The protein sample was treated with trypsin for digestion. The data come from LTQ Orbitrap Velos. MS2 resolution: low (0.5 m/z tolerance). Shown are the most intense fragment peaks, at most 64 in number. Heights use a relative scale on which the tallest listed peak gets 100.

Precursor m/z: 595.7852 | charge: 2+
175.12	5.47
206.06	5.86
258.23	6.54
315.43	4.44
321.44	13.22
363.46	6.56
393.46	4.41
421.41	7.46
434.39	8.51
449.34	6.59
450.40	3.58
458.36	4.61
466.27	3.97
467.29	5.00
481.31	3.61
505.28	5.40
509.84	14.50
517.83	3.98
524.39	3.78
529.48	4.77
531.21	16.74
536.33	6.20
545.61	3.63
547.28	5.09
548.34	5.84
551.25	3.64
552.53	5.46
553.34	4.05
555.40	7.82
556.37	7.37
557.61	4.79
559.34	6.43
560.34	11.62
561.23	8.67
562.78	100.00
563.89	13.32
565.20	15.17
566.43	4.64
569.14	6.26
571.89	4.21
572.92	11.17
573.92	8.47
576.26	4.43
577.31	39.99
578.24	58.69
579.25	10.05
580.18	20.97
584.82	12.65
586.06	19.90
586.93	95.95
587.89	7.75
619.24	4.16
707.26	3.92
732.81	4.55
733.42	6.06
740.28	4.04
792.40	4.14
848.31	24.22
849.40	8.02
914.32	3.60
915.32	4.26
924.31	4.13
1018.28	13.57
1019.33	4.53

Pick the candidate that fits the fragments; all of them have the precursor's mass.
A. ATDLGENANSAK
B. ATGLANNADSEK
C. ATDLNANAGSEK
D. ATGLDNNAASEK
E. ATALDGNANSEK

D, i.e. ATGLDNNAASEK. b and y ions matched to peaks: 6 for A, 7 for B, 6 for C, 13 for D and 7 for E.

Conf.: 0.99
Peak assignments: {"precursor-18(2+)": 586.93, "y8": 848.31, "y10(2+)": 509.84, "y10": 1018.28, "y11(2+)": 560.34, "y4": 434.39, "y8 isotope": 849.40, "y7": 733.42, "y5": 505.28, "y10 isotope": 1019.33, "b10": 915.32, "y6": 619.24, "b8-17": 740.28}